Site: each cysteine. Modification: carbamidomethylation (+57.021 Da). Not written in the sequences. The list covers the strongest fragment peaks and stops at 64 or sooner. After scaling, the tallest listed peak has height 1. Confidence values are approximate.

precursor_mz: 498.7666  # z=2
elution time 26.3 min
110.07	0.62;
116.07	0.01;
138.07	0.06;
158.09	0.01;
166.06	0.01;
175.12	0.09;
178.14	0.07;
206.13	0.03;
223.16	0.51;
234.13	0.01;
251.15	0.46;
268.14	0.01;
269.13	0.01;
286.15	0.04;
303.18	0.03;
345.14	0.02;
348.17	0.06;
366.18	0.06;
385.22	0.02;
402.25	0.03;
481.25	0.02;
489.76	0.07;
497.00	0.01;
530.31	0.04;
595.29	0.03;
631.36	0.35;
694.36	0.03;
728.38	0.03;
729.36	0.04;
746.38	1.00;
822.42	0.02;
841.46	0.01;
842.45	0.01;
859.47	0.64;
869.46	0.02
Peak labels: 175.12 y1, 303.18 y2, 402.25 y3, 530.31 y4, 631.36 y5, 746.38 y6, 859.47 y7, 251.15 b2, 366.18 b3, 595.29 b5, 694.36 b6, 822.42 b7, 158.09 y1-NH3, 286.15 y2-NH3, 385.22 y3-NH3, 728.38 y6-H2O, 729.36 y6-NH3, 841.46 y7-H2O, 842.45 y7-NH3, 348.17 b3-H2O, 223.16 a2, 489.76 precursor-H2O++, 345.14 int(DTQ), 110.07 imm(H)
Candidates:
#1 HLDTQVQR (0.99)
PTMs: none
Calculated monoisotopic mass: 995.5148 Da
Mass error: +3.8 ppm
Intensity explained: 94%
Bond coverage: 7 of 7
Organism: Homo sapiens
Observed mass: 995.519 Da
Stretches of unproven order: none

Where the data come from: The sample comes from Homo sapiens. For digestion, trypsin was used. Precursor fragmentation: HCD.